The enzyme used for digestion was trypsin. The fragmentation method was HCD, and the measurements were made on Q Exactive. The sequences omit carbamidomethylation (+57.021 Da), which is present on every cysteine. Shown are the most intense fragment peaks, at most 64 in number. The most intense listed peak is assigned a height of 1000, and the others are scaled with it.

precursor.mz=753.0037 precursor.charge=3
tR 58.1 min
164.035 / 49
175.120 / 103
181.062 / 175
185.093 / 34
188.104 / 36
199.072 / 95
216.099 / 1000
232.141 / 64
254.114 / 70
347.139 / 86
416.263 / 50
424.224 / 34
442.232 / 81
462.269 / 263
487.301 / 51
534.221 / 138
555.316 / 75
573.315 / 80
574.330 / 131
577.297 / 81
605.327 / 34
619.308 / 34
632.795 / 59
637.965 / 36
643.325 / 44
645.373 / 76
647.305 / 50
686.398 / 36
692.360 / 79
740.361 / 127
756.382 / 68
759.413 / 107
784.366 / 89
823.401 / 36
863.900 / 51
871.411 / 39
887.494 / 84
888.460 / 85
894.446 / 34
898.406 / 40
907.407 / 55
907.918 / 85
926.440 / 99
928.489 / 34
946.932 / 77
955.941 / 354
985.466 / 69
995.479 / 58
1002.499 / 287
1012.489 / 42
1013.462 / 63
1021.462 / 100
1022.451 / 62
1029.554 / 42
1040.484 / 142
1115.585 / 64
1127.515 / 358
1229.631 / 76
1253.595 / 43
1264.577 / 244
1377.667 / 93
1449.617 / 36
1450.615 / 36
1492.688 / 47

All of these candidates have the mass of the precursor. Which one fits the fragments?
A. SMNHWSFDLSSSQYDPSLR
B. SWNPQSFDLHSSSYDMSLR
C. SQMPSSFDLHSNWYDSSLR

SQMPSSFDLHSNWYDSSLR, choice C.

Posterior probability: 0.99
Peak identities: b(2)+ (216.099) | y(9)+ (1127.515) | y(16)++ (955.941) | y(4)+ (462.269) | y(10)+ (1264.577) | y(8)+ (1040.484) | internal-PSSFD (534.221) | y(6)+ (740.361) | y(1)+ (175.120) | y(17)++ (1021.462) | y(7)+ (926.440) | b(2)-NH3+ (199.072) | y(11)+ (1377.667) | b(3)+ (347.139) | y(5)+ (577.297) | y(16)-H2O++ (946.932) | y(10)++ (632.795) | y(15)++ (907.407) | y(14)++ (863.900) | internal-PSSFDL (647.305) | y(12)+ (1492.688) | y(15)-H2O++ (898.406) | a(2)+ (188.104) | internal-PS (185.093)